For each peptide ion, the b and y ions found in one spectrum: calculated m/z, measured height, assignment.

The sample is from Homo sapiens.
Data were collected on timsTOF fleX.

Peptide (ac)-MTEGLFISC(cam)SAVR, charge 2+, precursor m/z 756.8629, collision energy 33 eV
• Mz 461.170 Int 100 b4
• Mz 792.403 Int 89 y7
• Mz 1052.556 Int 81 y9
• Mz 834.407 Int 70 b7
• Mz 921.439 Int 48 b8
• Mz 574.254 Int 38 b5
• Mz 721.323 Int 32 b6
• Mz 1238.620 Int 14 y11

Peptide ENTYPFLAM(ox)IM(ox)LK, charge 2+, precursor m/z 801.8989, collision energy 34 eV
• Mz 865.409 Int 100 b7
• Mz 345.140 Int 87 b3
• Mz 738.389 Int 76 y6
• Mz 936.446 Int 71 b8
• Mz 1095.594 Int 58 y9
• Mz 752.325 Int 56 b6
• Mz 508.204 Int 39 b4
• Mz 998.541 Int 14 y8

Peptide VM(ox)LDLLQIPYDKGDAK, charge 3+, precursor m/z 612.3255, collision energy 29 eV
• Mz 567.793 Int 100 y10 2+
• Mz 588.306 Int 100 b5
• Mz 680.877 Int 71 y12 2+
• Mz 633.320 Int 61 y6
• Mz 1006.520 Int 50 y9
• Mz 942.533 Int 41 b8
• Mz 794.933 Int 37 y14 2+
• Mz 518.293 Int 36 y5
• Mz 701.390 Int 36 b6
• Mz 809.413 Int 23 b14 2+
• Mz 1134.579 Int 20 y10
• Mz 829.449 Int 19 b7
• Mz 893.436 Int 14 y8

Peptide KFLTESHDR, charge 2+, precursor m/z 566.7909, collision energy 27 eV
• Mz 744.327 Int 100 y6
• Mz 857.411 Int 90 y7
• Mz 643.279 Int 87 y5
• Mz 619.345 Int 82 b5
• Mz 958.463 Int 81 b8
• Mz 1004.480 Int 73 y8
• Mz 843.436 Int 44 b7
• Mz 514.237 Int 32 y4

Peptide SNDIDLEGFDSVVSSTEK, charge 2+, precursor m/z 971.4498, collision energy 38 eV
• Mz 787.347 Int 100 b7
• Mz 1098.531 Int 100 y10
• Mz 551.267 Int 99 y5
• Mz 1284.595 Int 92 y12
• Mz 650.336 Int 91 y6
• Mz 464.235 Int 90 y4
• Mz 658.304 Int 86 b6
• Mz 1512.706 Int 78 y14
• Mz 317.109 Int 72 b3
• Mz 836.436 Int 68 y8
• Mz 844.368 Int 68 b8
• Mz 1478.665 Int 53 b14
• Mz 545.220 Int 45 b5
• Mz 991.437 Int 41 b9
• Mz 430.193 Int 38 b4
• Mz 1155.553 Int 31 y11
• Mz 951.463 Int 15 y9

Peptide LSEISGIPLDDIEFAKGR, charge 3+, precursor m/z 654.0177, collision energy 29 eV
• Mz 707.383 Int 100 y6
• Mz 410.737 Int 60 y7 2+
• Mz 1050.521 Int 41 y9
• Mz 1025.551 Int 30 b10
• Mz 923.981 Int 20 y17 2+
• Mz 910.524 Int 20 b9
• Mz 935.495 Int 20 y8
• Mz 1140.578 Int 20 b11
• Mz 820.468 Int 16 y7

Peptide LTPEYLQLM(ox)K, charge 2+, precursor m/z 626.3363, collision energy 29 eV
• Mz 1037.534 Int 100 y8
• Mz 811.438 Int 57 y6
• Mz 535.291 Int 51 y4
• Mz 407.232 Int 49 y3
• Mz 648.375 Int 44 y5
• Mz 717.382 Int 35 b6
• Mz 940.481 Int 35 y7
• Mz 845.440 Int 26 b7
• Mz 1105.560 Int 8 b9

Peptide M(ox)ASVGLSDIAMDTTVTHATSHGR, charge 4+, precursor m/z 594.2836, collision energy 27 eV
• Mz 742.849 Int 100 y14 2+
• Mz 641.810 Int 72 y12 2+
• Mz 707.331 Int 60 y13 2+
• Mz 584.297 Int 40 y11 2+
• Mz 533.773 Int 34 y10 2+
• Mz 799.391 Int 33 y15 2+
• Mz 456.231 Int 30 y4
• Mz 462.202 Int 30 b5
• Mz 575.286 Int 30 b6
• Mz 866.423 Int 30 y8
• Mz 900.421 Int 30 y17 2+
• Mz 628.316 Int 27 y6
• Mz 777.345 Int 27 b8
• Mz 985.473 Int 26 y19 2+
• Mz 557.279 Int 23 y5
• Mz 765.375 Int 21 y7
• Mz 662.318 Int 15 b7
• Mz 1003.464 Int 14 b20 2+
• Mz 961.466 Int 13 b10
• Mz 965.491 Int 11 y9
• Mz 1066.539 Int 11 y10
• Mz 483.249 Int 10 y9 2+
• Mz 856.905 Int 9 y16 2+
• Mz 890.429 Int 4 b9

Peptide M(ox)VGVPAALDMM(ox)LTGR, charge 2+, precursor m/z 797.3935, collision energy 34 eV
• Mz 403.201 Int 100 b4
• Mz 839.375 Int 74 y7
• Mz 304.133 Int 62 b3
• Mz 1191.586 Int 60 y11
• Mz 333.188 Int 58 y3
• Mz 247.111 Int 49 b2
• Mz 446.272 Int 47 y4
• Mz 642.328 Int 47 b7
• Mz 724.348 Int 47 y6
• Mz 571.291 Int 39 b6
• Mz 1362.647 Int 33 b13
• Mz 1148.515 Int 28 b11
• Mz 755.412 Int 27 b8
• Mz 1023.496 Int 24 y9
• Mz 952.459 Int 21 y8
• Mz 1094.533 Int 21 y10
• Mz 1347.676 Int 9 y13
• Mz 500.254 Int 8 b5

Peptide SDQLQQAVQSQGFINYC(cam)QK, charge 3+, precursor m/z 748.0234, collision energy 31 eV
• Mz 712.308 Int 100 y5
• Mz 700.326 Int 46 b6
• Mz 444.209 Int 43 b4
• Mz 598.265 Int 40 y4
• Mz 835.901 Int 38 y14 2+
• Mz 736.354 Int 36 y12 2+
• Mz 1020.502 Int 32 y17 2+
• Mz 331.125 Int 29 b3
• Mz 771.872 Int 27 y13 2+
• Mz 825.392 Int 25 y6
• Mz 771.363 Int 25 b7
• Mz 899.931 Int 24 y15 2+
• Mz 622.790 Int 20 y10 2+
• Mz 1157.541 Int 18 y9
• Mz 1085.522 Int 18 b10
• Mz 870.432 Int 16 b8
• Mz 998.490 Int 16 b9
• Mz 686.819 Int 15 y11 2+
• Mz 1029.482 Int 15 y8
• Mz 972.461 Int 13 y7
• Mz 1244.573 Int 12 y10
• Mz 435.202 Int 10 y3
• Mz 572.267 Int 10 b5
• Mz 1542.737 Int 9 y13
• Mz 515.245 Int 7 y8 2+
• Mz 1270.602 Int 7 b12
• Mz 579.274 Int 3 y9 2+
• Mz 956.473 Int 3 y16 2+

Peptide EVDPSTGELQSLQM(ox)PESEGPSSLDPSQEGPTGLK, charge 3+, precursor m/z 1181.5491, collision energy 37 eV
• Mz 1244.081 Int 100 y24 2+
• Mz 1006.476 Int 93 y20 2+
• Mz 1200.565 Int 76 y23 2+
• Mz 1056.484 Int 36 b10
• Mz 1128.553 Int 29 y11
• Mz 1531.694 Int 26 b14